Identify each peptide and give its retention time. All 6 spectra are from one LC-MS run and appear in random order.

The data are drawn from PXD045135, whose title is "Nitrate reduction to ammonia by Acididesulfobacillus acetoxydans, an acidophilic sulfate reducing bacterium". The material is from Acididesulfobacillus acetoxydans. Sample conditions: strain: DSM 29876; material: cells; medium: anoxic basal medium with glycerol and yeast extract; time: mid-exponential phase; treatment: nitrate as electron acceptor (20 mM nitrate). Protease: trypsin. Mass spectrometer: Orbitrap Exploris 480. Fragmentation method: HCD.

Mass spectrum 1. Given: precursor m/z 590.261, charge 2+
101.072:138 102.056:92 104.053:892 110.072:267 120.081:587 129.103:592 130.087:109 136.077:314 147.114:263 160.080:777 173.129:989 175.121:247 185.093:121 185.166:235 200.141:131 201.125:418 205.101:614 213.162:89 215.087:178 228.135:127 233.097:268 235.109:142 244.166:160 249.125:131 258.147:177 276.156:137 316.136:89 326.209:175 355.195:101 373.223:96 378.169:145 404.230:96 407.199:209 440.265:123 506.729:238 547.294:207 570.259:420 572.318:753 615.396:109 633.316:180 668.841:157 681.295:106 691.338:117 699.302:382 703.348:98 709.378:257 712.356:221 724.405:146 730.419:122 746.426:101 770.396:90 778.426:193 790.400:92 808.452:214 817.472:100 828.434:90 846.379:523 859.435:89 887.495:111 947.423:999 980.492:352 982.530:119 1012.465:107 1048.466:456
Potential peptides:
1. MTTFEYMEK - 0.99
Fragment assignments:
101.072 138 ?
102.056 92 E immonium
104.053 892 M immonium
110.072 267 ?
120.081 587 F immonium
129.103 592 y1-H2O
130.087 109 y1-NH3
136.077 314 Y immonium
147.114 263 y1
160.080 777 ?
173.129 989 ?
175.121 247 ?
185.093 121 ?
185.166 235 ?
200.141 131 ?
201.125 418 ?
205.101 614 a2
213.162 89 ?
215.087 178 b2-H2O
228.135 127 ?
233.097 268 b2
235.109 142 ?
244.166 160 ?
249.125 131 TF internal
258.147 177 y2-H2O
276.156 137 y2
316.136 89 b3-H2O
326.209 175 ?
355.195 101 ?
373.223 96 ?
378.169 145 TFE internal
404.230 96 ?
407.199 209 y3
440.265 123 ?
506.729 238 ?
547.294 207 ?
570.259 420 y4
572.318 753 ?
615.396 109 ?
633.316 180 ?
668.841 157 ?
681.295 106 y5-H2O
691.338 117 ?
699.302 382 y5
703.348 98 ?
709.378 257 ?
712.356 221 ?
724.405 146 ?
730.419 122 ?
746.426 101 ?
770.396 90 ?
778.426 193 ?
790.400 92 ?
808.452 214 ?
817.472 100 ?
828.434 90 ?
846.379 523 y6
859.435 89 ?
887.495 111 ?
947.423 999 y7
980.492 352 ?
982.530 119 ?
1012.465 107 ?
1048.466 456 y8
Apparently also in the isolation window: TVFSAGDLGDVHPNSVR, 3+, precursor 590.97. Ions: y1 at 175.121; b2 at 201.125; y5 at 572.318; y6 at 709.378; y7 at 808.452; y9 at 980.492
Recorded at 22.7 min

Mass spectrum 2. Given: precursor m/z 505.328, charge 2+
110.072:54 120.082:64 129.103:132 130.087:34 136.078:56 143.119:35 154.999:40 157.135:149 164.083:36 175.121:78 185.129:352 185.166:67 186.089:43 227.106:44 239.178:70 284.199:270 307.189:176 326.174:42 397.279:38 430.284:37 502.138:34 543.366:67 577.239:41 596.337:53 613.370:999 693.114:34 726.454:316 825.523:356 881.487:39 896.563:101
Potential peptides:
1. LAVLPEVLR - 0.99
Fragment assignments:
110.072 54 ?
120.082 64 ?
129.103 132 ?
130.087 34 ?
136.078 56 ?
143.119 35 ?
154.999 40 ?
157.135 149 a2
164.083 36 ?
175.121 78 y1
185.129 352 b2
185.166 67 ?
186.089 43 ?
227.106 44 PE internal
239.178 70 ?
284.199 270 b3
307.189 176 y5(2+)
326.174 42 PEV internal
397.279 38 b4
430.284 37 ?
502.138 34 ?
543.366 67 ?
577.239 41 ?
596.337 53 ?
613.370 999 y5
693.114 34 ?
726.454 316 y6
825.523 356 y7
881.487 39 ?
896.563 101 y8
Recorded at 29.4 min

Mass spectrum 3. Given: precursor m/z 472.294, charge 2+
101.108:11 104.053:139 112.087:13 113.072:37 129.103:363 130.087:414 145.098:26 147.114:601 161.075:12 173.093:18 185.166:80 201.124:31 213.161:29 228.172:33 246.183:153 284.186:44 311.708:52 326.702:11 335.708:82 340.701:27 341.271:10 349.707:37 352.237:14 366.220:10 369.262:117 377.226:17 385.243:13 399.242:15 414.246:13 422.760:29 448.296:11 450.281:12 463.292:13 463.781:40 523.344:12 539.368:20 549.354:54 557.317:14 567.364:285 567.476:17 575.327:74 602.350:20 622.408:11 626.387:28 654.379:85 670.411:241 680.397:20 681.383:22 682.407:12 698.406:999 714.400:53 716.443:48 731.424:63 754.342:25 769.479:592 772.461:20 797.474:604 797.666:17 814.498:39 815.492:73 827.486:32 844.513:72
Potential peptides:
1. VLRPTMVK - 0.99
Fragment assignments:
101.108 11 K immonium
104.053 139 M immonium
112.087 13 R-NH3 immonium
113.072 37 ?
129.103 363 y1-H2O
130.087 414 y1-NH3
145.098 26 ?
147.114 601 y1
161.075 12 ?
173.093 18 ?
185.166 80 a2
201.124 31 ?
213.161 29 b2
228.172 33 y2-H2O
246.183 153 y2
284.186 44 b5(2+)
311.708 52 ?
326.702 11 ?
335.708 82 ?
340.701 27 b6-H2O(2+)
341.271 10 a3
349.707 37 b6(2+)
352.237 14 b3-NH3
366.220 10 y6(2+)
369.262 117 b3
377.226 17 y3
385.243 13 ?
399.242 15 b7(2+)
414.246 13 y7-NH3(2+)
422.760 29 y7(2+)
448.296 11 ?
450.281 12 ?
463.292 13 prec-H2O(2+)
463.781 40 prec-NH3(2+)
523.344 12 ?
539.368 20 a5
549.354 54 b5-H2O
557.317 14 y5-H2O
567.364 285 b5
567.476 17 ?
575.327 74 y5
602.350 20 ?
622.408 11 ?
626.387 28 ?
654.379 85 ?
670.411 241 a6
680.397 20 b6-H2O
681.383 22 b6-NH3
682.407 12 ?
698.406 999 b6
714.400 53 y6-NH3
716.443 48 ?
731.424 63 y6
754.342 25 ?
769.479 592 a7
772.461 20 ?
797.474 604 b7
797.666 17 ?
814.498 39 ?
815.492 73 ?
827.486 32 y7-NH3
844.513 72 y7
Recorded at 9.5 min

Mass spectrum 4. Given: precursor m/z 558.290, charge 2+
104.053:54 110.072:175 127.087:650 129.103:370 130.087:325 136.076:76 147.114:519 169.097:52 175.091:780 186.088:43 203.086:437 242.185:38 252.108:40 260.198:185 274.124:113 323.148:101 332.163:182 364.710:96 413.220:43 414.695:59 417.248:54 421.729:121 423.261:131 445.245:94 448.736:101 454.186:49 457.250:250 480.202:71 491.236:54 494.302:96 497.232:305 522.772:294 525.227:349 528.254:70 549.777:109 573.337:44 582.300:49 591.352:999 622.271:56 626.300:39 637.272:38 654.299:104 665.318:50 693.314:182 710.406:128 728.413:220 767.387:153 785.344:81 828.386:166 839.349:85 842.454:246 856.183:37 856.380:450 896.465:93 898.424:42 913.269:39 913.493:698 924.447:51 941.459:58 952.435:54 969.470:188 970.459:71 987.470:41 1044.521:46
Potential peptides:
1. AMANHPAYLK - 0.99
Fragment assignments:
104.053 54 M immonium
110.072 175 H immonium
127.087 650 ?
129.103 370 y1-H2O
130.087 325 y1-NH3
136.076 76 Y immonium
147.114 519 y1
169.097 52 PA internal
175.091 780 a2
186.088 43 AN internal
203.086 437 b2
242.185 38 y2-H2O
252.108 40 NH internal
260.198 185 y2
274.124 113 b3
323.148 101 ANH internal
332.163 182 PAY internal
364.710 96 y6(2+)
413.220 43 y7-NH3(2+)
414.695 59 ?
417.248 54 ?
421.729 121 y7(2+)
423.261 131 y3
445.245 94 PAYL internal
448.736 101 y8-NH3(2+)
454.186 49 MANH internal
457.250 250 y8(2+)
480.202 71 ?
491.236 54 ?
494.302 96 y4
497.232 305 a5
522.772 294 y9(2+)
525.227 349 b5
528.254 70 ?
549.777 109 prec-NH3(2+)
573.337 44 ?
582.300 49 ?
591.352 999 y5
622.271 56 b6
626.300 39 ?
637.272 38 ?
654.299 104 ?
665.318 50 a7
693.314 182 b7
710.406 128 ?
728.413 220 y6
767.387 153 ?
785.344 81 ?
828.386 166 a8
839.349 85 b8-NH3
842.454 246 y7
856.183 37 ?
856.380 450 b8
896.465 93 y8-NH3
898.424 42 ?
913.269 39 ?
913.493 698 y8
924.447 51 ?
941.459 58 ?
952.435 54 b9-NH3
969.470 188 b9
970.459 71 ?
987.470 41 ?
1044.521 46 y9
Recorded at 9.2 min

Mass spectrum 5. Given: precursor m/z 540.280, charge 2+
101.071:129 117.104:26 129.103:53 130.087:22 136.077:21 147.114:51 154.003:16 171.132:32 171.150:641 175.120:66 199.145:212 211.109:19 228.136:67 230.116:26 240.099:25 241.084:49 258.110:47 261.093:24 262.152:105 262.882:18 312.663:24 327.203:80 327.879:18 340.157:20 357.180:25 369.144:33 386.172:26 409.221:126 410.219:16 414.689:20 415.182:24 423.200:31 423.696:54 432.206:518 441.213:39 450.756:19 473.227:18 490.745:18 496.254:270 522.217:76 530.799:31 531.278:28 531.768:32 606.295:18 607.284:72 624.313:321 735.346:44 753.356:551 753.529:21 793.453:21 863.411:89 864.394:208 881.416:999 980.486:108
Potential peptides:
1. VVQEQSFSR - 0.99
Fragment assignments:
101.071 129 Q immonium
117.104 26 ?
129.103 53 ?
130.087 22 ?
136.077 21 ?
147.114 51 ?
154.003 16 ?
171.132 32 ?
171.150 641 a2
175.120 66 y1
199.145 212 b2
211.109 19 ?
228.136 67 VQ internal
230.116 26 QE-CO internal
240.099 25 QE-H2O internal
241.084 49 ?
258.110 47 QE internal
261.093 24 ?
262.152 105 y2
262.882 18 ?
312.663 24 y5(2+)
327.203 80 b3
327.879 18 ?
340.157 20 ?
357.180 25 VQE internal
369.144 33 ?
386.172 26 QEQ internal
409.221 126 y3
410.219 16 ?
414.689 20 ?
415.182 24 ?
423.200 31 ?
423.696 54 ?
432.206 518 y7-H2O(2+)
441.213 39 y7(2+)
450.756 19 ?
473.227 18 ?
490.745 18 y8(2+)
496.254 270 y4
522.217 76 ?
530.799 31 ?
531.278 28 prec-H2O(2+)
531.768 32 prec-NH3(2+)
606.295 18 ?
607.284 72 y5-NH3
624.313 321 y5
735.346 44 y6-H2O
753.356 551 y6
753.529 21 ?
793.453 21 ?
863.411 89 y7-H2O
864.394 208 y7-NH3
881.416 999 y7
980.486 108 y8
Recorded at 9.7 min

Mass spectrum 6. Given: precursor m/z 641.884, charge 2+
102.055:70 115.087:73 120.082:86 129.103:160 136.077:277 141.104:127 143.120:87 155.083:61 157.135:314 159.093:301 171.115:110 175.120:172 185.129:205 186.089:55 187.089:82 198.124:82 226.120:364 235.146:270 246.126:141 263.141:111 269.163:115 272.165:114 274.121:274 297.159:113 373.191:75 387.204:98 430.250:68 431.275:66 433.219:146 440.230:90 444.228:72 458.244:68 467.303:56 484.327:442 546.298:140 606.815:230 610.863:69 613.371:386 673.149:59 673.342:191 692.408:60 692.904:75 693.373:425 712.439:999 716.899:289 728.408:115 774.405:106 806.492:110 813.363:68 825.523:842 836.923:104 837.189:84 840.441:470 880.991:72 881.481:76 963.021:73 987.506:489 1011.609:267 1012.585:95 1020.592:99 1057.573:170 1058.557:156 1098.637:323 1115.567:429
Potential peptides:
1. ALSWLVEPVLR - 0.99
Fragment assignments:
102.055 70 E immonium
115.087 73 ?
120.082 86 ?
129.103 160 ?
136.077 277 ?
141.104 127 ?
143.120 87 ?
155.083 61 ?
157.135 314 a2
159.093 301 W immonium
171.115 110 ?
175.120 172 y1
185.129 205 b2
186.089 55 ?
187.089 82 ?
198.124 82 ?
226.120 364 ?
235.146 270 ?
246.126 141 ?
263.141 111 ?
269.163 115 ?
272.165 114 b3
274.121 274 ?
297.159 113 ?
373.191 75 ?
387.204 98 LSW internal
430.250 68 a4
431.275 66 ?
433.219 146 ?
440.230 90 b4-H2O
444.228 72 ?
458.244 68 b4
467.303 56 y4-NH3
484.327 442 y4
546.298 140 ?
606.815 230 ?
610.863 69 ?
613.371 386 y5
673.149 59 ?
673.342 191 ?
692.408 60 ?
692.904 75 ?
693.373 425 ?
712.439 999 y6
716.899 289 ?
728.408 115 ?
774.405 106 ?
806.492 110 ?
813.363 68 ?
825.523 842 y7
836.923 104 ?
837.189 84 ?
840.441 470 ?
880.991 72 ?
881.481 76 ?
963.021 73 ?
987.506 489 ?
1011.609 267 y8
1012.585 95 ?
1020.592 99 ?
1057.573 170 ?
1058.557 156 ?
1098.637 323 y9
1115.567 429 ?
Recorded at 37.5 min